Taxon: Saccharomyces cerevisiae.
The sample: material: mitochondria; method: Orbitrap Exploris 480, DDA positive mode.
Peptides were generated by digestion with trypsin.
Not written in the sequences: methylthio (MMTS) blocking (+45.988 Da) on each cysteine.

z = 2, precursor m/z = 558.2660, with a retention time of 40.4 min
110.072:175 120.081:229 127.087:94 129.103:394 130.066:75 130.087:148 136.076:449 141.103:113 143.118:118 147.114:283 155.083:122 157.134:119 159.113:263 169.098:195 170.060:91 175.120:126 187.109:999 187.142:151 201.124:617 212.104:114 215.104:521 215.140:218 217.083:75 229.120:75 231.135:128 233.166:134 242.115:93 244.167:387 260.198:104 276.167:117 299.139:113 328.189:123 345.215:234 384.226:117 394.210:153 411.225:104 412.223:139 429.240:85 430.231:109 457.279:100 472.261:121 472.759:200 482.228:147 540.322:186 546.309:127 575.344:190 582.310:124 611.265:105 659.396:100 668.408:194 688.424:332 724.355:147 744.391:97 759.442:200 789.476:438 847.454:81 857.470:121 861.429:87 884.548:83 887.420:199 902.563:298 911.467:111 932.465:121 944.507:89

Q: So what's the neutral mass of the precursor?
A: 1114.517 Da, where the mass equals 2 times (m/z − 1.00728).

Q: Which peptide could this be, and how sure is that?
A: DIYLEYGDK (very high, 99%)

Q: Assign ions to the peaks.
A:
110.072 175 unknown
120.081 229 unknown
127.087 94 unknown
129.103 394 y1-H2O
130.066 75 unknown
130.087 148 y1-NH3
136.076 449 imm(Y)
141.103 113 unknown
143.118 118 unknown
147.114 283 y1
155.083 122 unknown
157.134 119 unknown
159.113 263 unknown
169.098 195 unknown
170.060 91 unknown
175.120 126 unknown
187.109 999 unknown
187.142 151 unknown
201.124 617 a2
212.104 114 unknown
215.104 521 unknown
215.140 218 unknown
217.083 75 unknown
229.120 75 b2
231.135 128 unknown
233.166 134 unknown
242.115 93 unknown
244.167 387 unknown
260.198 104 unknown
276.167 117 unknown
299.139 113 unknown
328.189 123 unknown
345.215 234 unknown
384.226 117 unknown
394.210 153 unknown
411.225 104 unknown
412.223 139 unknown
429.240 85 unknown
430.231 109 unknown
457.279 100 unknown
472.261 121 unknown
472.759 200 unknown
482.228 147 y4
540.322 186 unknown
546.309 127 unknown
575.344 190 unknown
582.310 124 unknown
611.265 105 y5
659.396 100 unknown
668.408 194 unknown
688.424 332 unknown
724.355 147 y6
744.391 97 unknown
759.442 200 unknown
789.476 438 unknown
847.454 81 unknown
857.470 121 unknown
861.429 87 unknown
884.548 83 unknown
887.420 199 y7
902.563 298 unknown
911.467 111 unknown
932.465 121 unknown
944.507 89 unknown

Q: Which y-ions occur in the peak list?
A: y1, y4, y5, y6 and y7.

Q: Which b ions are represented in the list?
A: b2.